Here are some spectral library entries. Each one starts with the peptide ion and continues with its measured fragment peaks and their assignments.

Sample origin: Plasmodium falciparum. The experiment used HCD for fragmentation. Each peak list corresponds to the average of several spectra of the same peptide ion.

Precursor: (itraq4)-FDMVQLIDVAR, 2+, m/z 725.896
[110.07 173]
[127.05 99]
[127.09 65]
[129.07 91]
[129.10 104]
[130.06 123]
[132.08 128]
[136.08 339]
[144.08 89]
[145.11 241] intact tag
[153.07 66]
[158.09 99] y1-NH3
[159.09 73]
[172.07 147]
[175.12 228] y1
[181.06 65]
[183.11 61]
[196.07 90]
[226.12 68]
[246.19 100]
[271.14 68]
[291.21 999]
[327.17 71]
[345.22 409] y3
[348.24 88]
[362.25 168]
[388.27 146]
[390.28 67]
[392.26 212]
[402.25 93]
[404.30 439]
[407.20 442] b2
[418.32 73]
[420.26 63]
[438.28 65]
[460.25 68] y4
[463.30 163]
[488.25 180]
[493.29 63]
[507.29 162]
[517.38 216]
[518.34 60]
[538.24 319] b3
[551.37 66]
[573.33 136] y5
[576.38 214]
[595.34 79]
[610.32 87]
[620.37 96]
[630.47 127]
[637.31 207] b4
[644.37 77]
[662.33 71]
[686.42 118] y6
[717.40 67]
[765.37 125] b5
[797.45 101] y7-NH3
[814.48 210] y7
[816.39 87]
[878.46 77] b6
[900.48 70]
[913.54 195] y8
[1008.61 64]
[1044.59 128] y9
Estimated probability: 0.99

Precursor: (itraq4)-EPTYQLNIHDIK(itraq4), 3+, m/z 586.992
[110.07 170] immonium H
[129.07 81]
[136.08 244] immonium Y
[145.11 192] intact tag
[162.13 74]
[163.12 77]
[175.12 68]
[186.09 181]
[229.09 226]
[246.19 70]
[291.21 917] y1
[328.16 157]
[338.75 93]
[362.25 77]
[388.27 76]
[404.30 999] y2
[438.28 152]
[444.31 71]
[454.28 101]
[461.25 130]
[472.25 130] b3
[472.30 256]
[488.99 256]
[500.33 144]
[519.33 461] y3
[527.34 93]
[532.29 205]
[540.32 92]
[543.34 584]
[564.79 120]
[565.40 422]
[569.31 161]
[578.40 87]
[580.99 73] precursor-H2O^3+
[581.32 177] precursor-NH3^3+
[601.35 83]
[603.69 82]
[604.02 121]
[604.78 93]
[619.32 97]
[634.41 300]
[635.31 130] b4
[637.37 517]
[645.37 305]
[656.38 469] y4
[670.40 175]
[670.73 240]
[675.87 81]
[676.50 125]
[679.34 85]
[714.43 86]
[719.75 87]
[732.98 77]
[743.41 148] y11^2+
[744.44 282]
[763.37 277] b5
[769.47 90] y5
[770.47 115]
[843.50 203]
[844.51 253]
[883.51 160] y6
[916.54 265]
[956.06 71]
[990.50 92] b7
Estimated probability: 0.99

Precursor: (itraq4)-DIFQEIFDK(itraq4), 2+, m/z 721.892
[110.07 44]
[136.08 128]
[145.11 119] intact tag
[167.08 33]
[183.11 27]
[186.14 30]
[188.15 136]
[227.10 29]
[246.19 55]
[260.14 317] b1
[274.19 34] y1-NH3
[276.13 35] int(FQ)
[289.21 69]
[291.21 999] y1
[305.16 29]
[345.23 80] a2
[348.24 32]
[372.16 28]
[373.22 207] b2
[388.23 40] y2-H2O
[388.27 167]
[402.25 38]
[404.30 50]
[405.26 75]
[406.24 177] y2
[438.28 29]
[447.32 38]
[462.24 34]
[474.28 38]
[486.30 35]
[492.29 186] a3
[518.34 57]
[520.29 266] b3
[535.78 45]
[537.31 89]
[551.31 44]
[553.31 533] y3
[561.36 28]
[606.82 27]
[609.32 51]
[614.36 106]
[620.35 61] a4
[631.43 43]
[648.35 295] b4
[662.33 73]
[666.39 308] y4
[693.47 30]
[696.39 34]
[712.89 43] precursor-H2O^2+
[713.38 73] precursor-NH3^2+
[727.45 39]
[729.39 28]
[732.47 53]
[749.39 27] a5
[777.38 256] b5
[795.44 207] y5
[869.53 31]
[890.47 80] b6
[905.48 36] y6-H2O
[906.47 121] y6-NH3
[923.49 129] y6
[934.47 33]
[1070.56 85] y7
[1152.57 26] b8
Estimated probability: 0.99

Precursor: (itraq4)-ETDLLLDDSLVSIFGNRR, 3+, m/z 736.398
[110.07 64]
[127.09 65]
[129.10 79]
[130.06 99]
[136.08 152]
[145.11 98] intact tag
[175.12 53] y1
[183.11 52]
[195.08 55]
[212.10 50]
[213.09 48]
[261.12 53]
[291.21 357]
[375.20 82] b2
[388.27 73]
[404.30 109]
[405.26 53]
[425.24 61] y7^2+
[425.33 61]
[425.37 52]
[428.27 130]
[430.24 53]
[436.23 88]
[474.77 54] y8^2+
[476.76 49]
[485.26 86] y4-NH3
[488.22 51]
[489.26 137]
[490.23 768] b3
[499.31 75]
[501.31 95]
[512.27 59]
[531.81 51]
[532.80 71]
[559.32 52]
[568.32 62]
[574.83 999] y10^2+
[578.27 548]
[589.32 47]
[600.33 71]
[601.34 85]
[603.31 447] b4
[611.83 148]
[632.34 727] y11^2+
[649.35 84] y5
[672.38 56]
[689.85 55] y12^2+
[690.36 138]
[716.39 297] b5
[728.40 50]
[730.39 191] precursor-H2O^3+
[745.41 62] y6-NH3
[746.40 104] y13^2+
[746.90 106] y13^2+ M+1
[802.94 206] y14^2+
[829.48 87] b6
[832.44 237] y7-NH3
[849.46 90] y7
[854.44 56]
[859.48 420] y15^2+
[861.39 117]
[917.00 98] y16^2+
[967.52 183] y17^2+
[1032.04 191]
Estimated probability: 0.99

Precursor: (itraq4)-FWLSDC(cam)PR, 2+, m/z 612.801
[130.07 28]
[133.04 69] immonium C(cam)
[136.08 186]
[140.08 53]
[143.11 34]
[145.11 660] intact tag
[158.09 68] y1-NH3
[159.09 57] immonium W
[175.09 24]
[175.12 251] y1
[201.12 33] int(LS)
[212.14 46]
[228.18 49]
[255.15 372] y2-NH3
[256.13 158]
[264.18 134] a1
[272.17 182] y2
[291.22 410]
[292.18 320] b1
[300.17 28] int(WL)
[334.16 68]
[363.10 34] int(SDC(cam))
[398.15 32]
[414.19 34] y3-H2O
[415.18 122] y3-NH3
[432.20 913] y3
[434.20 29]
[462.29 21]
[476.18 20] int(LSDC(cam))
[478.26 145] b2
[530.20 29] y4-NH3
[547.23 89] y4
[563.35 49] a3
[591.34 121] b3
[617.24 45] y5-NH3
[634.26 464] y5
[660.36 34] b4-H2O
[678.38 25] b4
[730.32 34] y6-NH3
[747.35 465] y6
[775.39 26] b5-H2O
[793.40 146] b5
[915.42 25] y7-H2O
[916.40 41] y7-NH3
[925.44 20]
[933.43 805] y7
[1062.48 31]
[1063.47 32]
[1080.49 999]
Estimated probability: 0.99

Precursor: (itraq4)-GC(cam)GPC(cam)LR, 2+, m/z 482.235
[145.10 66]
[145.11 67] intact tag
[145.11 43]
[158.09 65] y1-NH3
[173.09 41]
[175.12 78] y1
[183.15 86]
[195.15 51]
[195.16 27]
[238.67 95]
[252.67 35]
[259.19 34]
[273.19 34]
[274.19 93]
[288.19 99]
[291.21 149]
[328.17 43]
[332.19 49]
[334.17 63] a2
[336.72 43]
[362.16 67] b2
[362.25 131]
[379.26 155]
[388.27 57]
[393.26 55]
[419.18 126] b3
[427.73 34]
[427.77 74]
[436.73 71]
[436.77 64]
[446.28 28]
[460.31 43]
[461.32 79]
[467.96 31]
[472.30 30]
[486.33 39]
[504.34 28]
[528.26 45] y4-NH3
[530.31 33]
[533.26 34]
[545.29 133] y4
[547.38 73]
[557.37 158]
[558.32 45]
[559.33 54]
[575.38 281]
[585.25 169]
[602.31 292] y5
[621.35 150]
[634.34 31]
[648.27 119] a5
[659.24 33]
[676.27 176] b5
[698.34 35]
[720.42 38]
[728.35 59]
[757.52 55]
[761.35 45] a6
[762.34 237] y6
[785.51 87]
[789.35 36] b6
[802.33 48]
[807.36 28]
[819.36 999]
Estimated probability: 0.99